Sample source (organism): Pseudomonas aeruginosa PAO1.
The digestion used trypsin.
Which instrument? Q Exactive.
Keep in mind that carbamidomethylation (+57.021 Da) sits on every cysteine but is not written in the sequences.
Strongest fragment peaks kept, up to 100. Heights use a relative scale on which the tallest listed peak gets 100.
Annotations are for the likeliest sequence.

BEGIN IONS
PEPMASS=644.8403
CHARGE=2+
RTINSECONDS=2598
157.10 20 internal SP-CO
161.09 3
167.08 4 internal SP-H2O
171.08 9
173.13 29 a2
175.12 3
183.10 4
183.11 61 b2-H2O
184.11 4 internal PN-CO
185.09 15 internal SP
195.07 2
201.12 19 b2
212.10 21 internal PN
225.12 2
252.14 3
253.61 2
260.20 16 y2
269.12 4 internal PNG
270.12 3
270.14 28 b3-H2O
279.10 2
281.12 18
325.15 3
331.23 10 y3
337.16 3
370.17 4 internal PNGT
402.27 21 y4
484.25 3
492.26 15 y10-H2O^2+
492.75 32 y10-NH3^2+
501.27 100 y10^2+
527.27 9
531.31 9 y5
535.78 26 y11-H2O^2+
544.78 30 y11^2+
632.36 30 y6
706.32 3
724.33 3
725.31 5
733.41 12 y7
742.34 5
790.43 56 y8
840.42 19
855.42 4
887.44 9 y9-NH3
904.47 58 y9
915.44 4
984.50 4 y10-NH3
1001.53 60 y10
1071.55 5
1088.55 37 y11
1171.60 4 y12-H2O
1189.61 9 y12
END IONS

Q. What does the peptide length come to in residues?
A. It has 13 residues.

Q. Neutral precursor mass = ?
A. 1287.666 Da, i.e. (m/z − 1.00728) × 2.

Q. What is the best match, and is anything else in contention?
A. VTSPNGTTEAAIK
Conf.: 99%

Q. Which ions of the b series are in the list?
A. b2.

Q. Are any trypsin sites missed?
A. None present.

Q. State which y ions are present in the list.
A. y2, y3, y4, y5, y6, y7, y8, y9, y10, y11 and y12.